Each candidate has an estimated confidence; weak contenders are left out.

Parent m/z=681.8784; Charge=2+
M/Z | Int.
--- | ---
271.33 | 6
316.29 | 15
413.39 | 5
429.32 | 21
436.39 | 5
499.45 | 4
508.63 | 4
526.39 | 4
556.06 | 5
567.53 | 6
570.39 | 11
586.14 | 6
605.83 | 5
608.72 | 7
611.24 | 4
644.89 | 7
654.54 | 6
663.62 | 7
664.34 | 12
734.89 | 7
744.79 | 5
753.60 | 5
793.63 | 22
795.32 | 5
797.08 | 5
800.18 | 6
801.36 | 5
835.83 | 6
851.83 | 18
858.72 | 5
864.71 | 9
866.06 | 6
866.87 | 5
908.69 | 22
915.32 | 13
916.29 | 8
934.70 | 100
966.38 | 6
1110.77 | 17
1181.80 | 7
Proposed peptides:
1. AIMLPPGLAFVAY - 99%
Mods: none
Calculated mass: 1361.7417 Da
Intensity explained: 50%
Bond coverage: 7 of 12
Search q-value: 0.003
Species: Staphylococcus aureus
Neutral mass: 1361.742 Da
Stretches of unproven order: A1-M3, P6-L8, F10-V11
Fragment ions: y(9)+ at 934.70 | b(8)+ at 793.63 | b(4)+ at 429.32 | b(11)+ at 1110.77 | b(3)+ at 316.29 | y(5)+ at 570.39 | b(9)+ at 864.71 | b(12)+ at 1181.80 | y(4)+ at 499.45 | b(5)+ at 526.39

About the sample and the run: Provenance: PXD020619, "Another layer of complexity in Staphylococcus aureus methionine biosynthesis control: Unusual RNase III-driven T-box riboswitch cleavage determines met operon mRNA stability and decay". Sample: Staphylococcus aureus subsp. aureus str. Newman. Experimental condition: strain: Newman; material: cells; medium: chemically defined medium without methionine; treatment: methionine addition after methionine deprivation; dose: 10 mM methionine. Proteolysis was carried out with trypsin. Expect fragment mass errors of up to 0.5 m/z.